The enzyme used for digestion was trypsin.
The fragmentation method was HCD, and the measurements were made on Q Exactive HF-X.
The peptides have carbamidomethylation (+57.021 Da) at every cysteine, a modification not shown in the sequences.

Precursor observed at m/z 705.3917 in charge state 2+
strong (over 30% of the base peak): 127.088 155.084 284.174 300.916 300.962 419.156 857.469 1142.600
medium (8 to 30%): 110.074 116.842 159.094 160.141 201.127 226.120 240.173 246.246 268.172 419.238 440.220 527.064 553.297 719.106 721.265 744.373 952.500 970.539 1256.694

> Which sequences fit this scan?
GPIGDIITDLMHK, probability 99%

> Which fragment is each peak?
ion	m/z
y2	284.17
y6	744.37
y7	857.47
y8	970.54
y10	1142.60
b2	155.08
b3	268.17
b5	440.22
b6	553.30
a2	127.09
a3	240.17
imm. H	110.07

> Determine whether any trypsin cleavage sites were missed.
None were missed.

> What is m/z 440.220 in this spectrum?
The signal at m/z 440.220 corresponds to b5, namely the first 5 residues (GPIGD), charge 1+.

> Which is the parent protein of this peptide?
Toxic anion resistance protein (yaaN, A0A1D2LUV1, Brochothrix thermosphacta), residues 101 to 113.

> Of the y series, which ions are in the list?
y2, y6, y7, y8 and y10.